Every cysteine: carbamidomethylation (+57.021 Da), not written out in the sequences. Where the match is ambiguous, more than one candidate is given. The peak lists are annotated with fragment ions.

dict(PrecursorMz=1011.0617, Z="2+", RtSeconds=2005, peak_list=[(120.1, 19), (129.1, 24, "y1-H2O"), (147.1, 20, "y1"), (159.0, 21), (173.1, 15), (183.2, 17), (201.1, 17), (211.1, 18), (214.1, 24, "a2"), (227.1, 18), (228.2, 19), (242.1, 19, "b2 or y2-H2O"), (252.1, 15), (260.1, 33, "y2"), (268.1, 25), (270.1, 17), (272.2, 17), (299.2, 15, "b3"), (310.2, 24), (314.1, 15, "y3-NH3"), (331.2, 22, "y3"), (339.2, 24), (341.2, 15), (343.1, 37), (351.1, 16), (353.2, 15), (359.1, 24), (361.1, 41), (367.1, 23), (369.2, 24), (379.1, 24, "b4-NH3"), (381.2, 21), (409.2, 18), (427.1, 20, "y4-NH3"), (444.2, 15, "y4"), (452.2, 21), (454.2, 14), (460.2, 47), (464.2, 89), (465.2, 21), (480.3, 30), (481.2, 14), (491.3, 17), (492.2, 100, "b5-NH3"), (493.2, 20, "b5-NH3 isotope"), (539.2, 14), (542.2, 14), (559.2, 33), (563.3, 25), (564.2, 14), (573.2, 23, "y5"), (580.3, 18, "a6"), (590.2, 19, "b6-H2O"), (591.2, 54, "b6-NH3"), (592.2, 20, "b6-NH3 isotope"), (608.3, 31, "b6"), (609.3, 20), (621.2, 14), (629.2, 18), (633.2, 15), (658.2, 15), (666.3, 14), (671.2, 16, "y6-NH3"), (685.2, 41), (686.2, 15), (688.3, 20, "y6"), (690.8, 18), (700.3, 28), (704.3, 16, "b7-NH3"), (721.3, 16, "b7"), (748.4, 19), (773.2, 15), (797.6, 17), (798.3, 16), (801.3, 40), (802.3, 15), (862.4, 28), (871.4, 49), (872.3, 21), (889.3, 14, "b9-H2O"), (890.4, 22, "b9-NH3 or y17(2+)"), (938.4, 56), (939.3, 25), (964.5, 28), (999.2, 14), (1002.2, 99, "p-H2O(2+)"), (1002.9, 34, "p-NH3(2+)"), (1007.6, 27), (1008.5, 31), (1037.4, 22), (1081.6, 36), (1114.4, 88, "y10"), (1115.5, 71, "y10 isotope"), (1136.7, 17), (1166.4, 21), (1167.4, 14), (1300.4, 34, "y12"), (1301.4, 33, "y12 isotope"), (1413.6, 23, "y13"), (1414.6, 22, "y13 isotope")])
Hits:
#1 QLGPLVLGEPTLDDELALK - secure, 99%
Modifications: none
Elemental formula: C91H153N21O30
Calculated mass: 2020.1092 Da
Explained intensity: 40%
Bonds covered: 10 of 18
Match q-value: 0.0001
Source protein: ATP-dependent DNA helicase II subunit 2 (ku80, L0CQ20)
Location: 660-678

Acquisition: Species in the dataset: Drosophila melanogaster and Homo sapiens. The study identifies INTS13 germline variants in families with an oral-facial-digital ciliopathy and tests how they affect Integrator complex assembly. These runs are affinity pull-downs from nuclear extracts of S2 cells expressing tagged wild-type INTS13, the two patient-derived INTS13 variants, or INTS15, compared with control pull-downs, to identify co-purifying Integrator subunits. Nuclear extracts, anti-FLAG agarose immunoprecipitation, S-Trap digestion with trypsin; nanoLC-MS/MS on C18 PepMap column, Orbitrap Fusion, positive mode top-speed DDA with ion-trap CID MS/MS, label free. Conditions of this sample: strain: S2. Digestion protease: trypsin. Instrument | Orbitrap Fusion. Low-resolution MS/MS; allow 0.5 m/z on fragment masses.